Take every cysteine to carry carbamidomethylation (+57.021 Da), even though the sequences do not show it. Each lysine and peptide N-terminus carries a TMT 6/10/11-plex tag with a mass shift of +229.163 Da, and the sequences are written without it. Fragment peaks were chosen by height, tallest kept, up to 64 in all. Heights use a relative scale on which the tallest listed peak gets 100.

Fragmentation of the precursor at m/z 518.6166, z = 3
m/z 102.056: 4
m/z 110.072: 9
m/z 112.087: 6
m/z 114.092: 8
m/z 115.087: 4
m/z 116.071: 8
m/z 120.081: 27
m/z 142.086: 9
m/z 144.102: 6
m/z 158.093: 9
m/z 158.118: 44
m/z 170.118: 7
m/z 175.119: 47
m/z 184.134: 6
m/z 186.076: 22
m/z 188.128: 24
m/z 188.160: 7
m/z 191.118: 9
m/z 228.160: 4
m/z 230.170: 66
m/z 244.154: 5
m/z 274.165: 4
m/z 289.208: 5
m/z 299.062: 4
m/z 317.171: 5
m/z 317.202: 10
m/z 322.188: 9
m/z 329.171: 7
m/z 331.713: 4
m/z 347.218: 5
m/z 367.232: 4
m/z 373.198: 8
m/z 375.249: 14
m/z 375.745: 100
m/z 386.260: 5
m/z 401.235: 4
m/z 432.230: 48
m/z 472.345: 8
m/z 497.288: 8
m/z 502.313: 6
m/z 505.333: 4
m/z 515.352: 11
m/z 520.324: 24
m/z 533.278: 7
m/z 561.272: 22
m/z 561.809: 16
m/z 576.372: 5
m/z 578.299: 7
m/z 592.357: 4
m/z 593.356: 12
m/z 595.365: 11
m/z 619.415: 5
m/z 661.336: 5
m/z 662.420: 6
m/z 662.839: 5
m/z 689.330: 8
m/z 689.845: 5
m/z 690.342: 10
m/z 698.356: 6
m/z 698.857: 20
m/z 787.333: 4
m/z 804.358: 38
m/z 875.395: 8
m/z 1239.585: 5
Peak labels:
* 375.745 = y4++
* 230.170 = cleaved tag
* 432.230 = b2
* 175.119 = y1
* 804.358 = b5
* 120.081 = immonium F
* 561.272 = b3
* 561.809 = y7++
* 515.352 = y2-NH3
* 317.202 = b1
* 158.093 = y1-NH3
* 689.330 = b4
* 497.288 = y6++
* 875.395 = b6
* 533.278 = a3
* 662.420 = y3-NH3
* 112.087 = immonium R-NH3
* 289.208 = a1
* 576.372 = int AFK
* 661.336 = a4
* 367.232 = y4-NH3++
* 102.056 = immonium E
* 331.713 = y3-NH3++
* 787.333 = b5-NH3
* 505.333 = int FK
Assignment: SDEQDAFKR 0.99
Calculated monoisotopic mass: 1552.8251 Da | Explained intensity: 56% | Bond coverage: 7 of 8 | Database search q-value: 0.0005 | Protein: procollagen-proline 4-dioxygenase (P4ha2, Q5SX75) | Neutral mass: 1552.828 Da | Order not shown by the fragments: F7-K8

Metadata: Sample origin: Mus musculus. Sample details: strain: C57BL/6 background; material: tibialis anterior muscle; health: mixed: healthy and Duchenne muscular dystrophy models; multiplexed genotypes: wild type, mdx, mdx52 (3 mice each); fraction: IEF fraction 49. Protease used: trypsin. Fragmentation by HCD; spectra measured on Q Exactive.